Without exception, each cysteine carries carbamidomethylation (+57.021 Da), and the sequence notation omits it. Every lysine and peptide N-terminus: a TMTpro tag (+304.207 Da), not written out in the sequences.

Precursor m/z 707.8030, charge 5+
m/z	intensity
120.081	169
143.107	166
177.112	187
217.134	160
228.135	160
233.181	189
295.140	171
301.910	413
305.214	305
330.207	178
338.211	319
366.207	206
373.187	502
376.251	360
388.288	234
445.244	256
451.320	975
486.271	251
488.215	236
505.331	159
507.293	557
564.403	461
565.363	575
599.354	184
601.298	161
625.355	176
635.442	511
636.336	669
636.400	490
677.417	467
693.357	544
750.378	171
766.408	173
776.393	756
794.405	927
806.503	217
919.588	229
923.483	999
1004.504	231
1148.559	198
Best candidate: AMEGTIDGSLINPTVIVDPFQILVAANK
How sure: high
Calculated monoisotopic mass: 3533.9664 Da; Precursor error: +3.4 ppm; Bond coverage: 10 of 27; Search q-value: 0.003; Neutral mass: 3533.979 Da; Order not fixed by the main ion series: I6-I22, V24-A25
Assigned peaks: 120.08 imm(F); 228.14 IN internal; 305.21 cleaved tag; 373.19 PFQ internal; 376.25 b_1; 451.32 y_1; 486.27 PFQI internal; 488.22 DPFQ internal; 507.29 b_2; 565.36 y_2; 599.35 PFQIL internal; 625.36 PTVIVD internal; 636.34 b_3; 636.40 y_3; 693.36 b_4; 766.41 a_5; 776.39 b_5-H2O; 794.41 b_5; 806.50 y_5; 919.59 y_6; 1004.50 b_7-H2O; 1148.56 b_9-H2O

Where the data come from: Conditions of this sample: organism: Homo sapiens; strain: H1299; material: cells. Protease for the digest: trypsin. The data come from Q Exactive HF-X.